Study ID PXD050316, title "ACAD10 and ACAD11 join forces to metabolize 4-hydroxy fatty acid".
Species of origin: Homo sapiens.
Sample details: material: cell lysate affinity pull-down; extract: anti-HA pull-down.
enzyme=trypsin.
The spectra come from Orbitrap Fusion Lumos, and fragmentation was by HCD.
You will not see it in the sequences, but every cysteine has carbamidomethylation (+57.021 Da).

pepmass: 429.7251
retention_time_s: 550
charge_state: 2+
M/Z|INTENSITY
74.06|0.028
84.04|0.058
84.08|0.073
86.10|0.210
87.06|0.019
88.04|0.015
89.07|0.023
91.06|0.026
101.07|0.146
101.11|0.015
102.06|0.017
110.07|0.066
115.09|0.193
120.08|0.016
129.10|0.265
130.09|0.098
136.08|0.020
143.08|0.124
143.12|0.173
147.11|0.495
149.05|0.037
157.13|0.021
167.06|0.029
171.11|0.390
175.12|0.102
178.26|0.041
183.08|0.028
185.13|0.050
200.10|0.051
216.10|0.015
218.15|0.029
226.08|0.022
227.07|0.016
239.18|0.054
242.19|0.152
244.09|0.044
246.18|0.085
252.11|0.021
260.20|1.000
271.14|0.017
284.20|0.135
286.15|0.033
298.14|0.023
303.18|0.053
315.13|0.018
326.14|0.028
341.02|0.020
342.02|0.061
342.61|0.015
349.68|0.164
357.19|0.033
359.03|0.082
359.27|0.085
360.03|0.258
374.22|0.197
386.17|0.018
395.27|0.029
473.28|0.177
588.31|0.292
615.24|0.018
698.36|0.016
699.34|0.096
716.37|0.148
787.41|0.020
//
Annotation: y1 +R = 175.12 | y2 +Q = 303.18 | y3 +A = 374.22 | y4 +V = 473.28 | y5 +D = 588.31 | y6 +Q = 716.37 | y7 +A = 787.41 | b2 +AA = 143.08 | b3 +Q = 271.14 | b4 +D = 386.17 | y2-17 = 286.15 | y3-17 = 357.19 | y6-18 = 698.36 | y6-17 = 699.34 | y6-18(2+) = 349.68 | a2 = 115.09 | int AQD = 315.13 | imm. Q-17 = 84.04 | imm. D = 88.04 | imm. Q = 101.07
Match: AAQDVAQR [firm, 99%]
Precursor error: +0.1 ppm
Bonds covered: 7 of 7
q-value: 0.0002
Taxon: Homo sapiens
Observed mass: 857.436 Da
Peptide ends: one end was not made by the enzyme
Order not shown by the fragments: none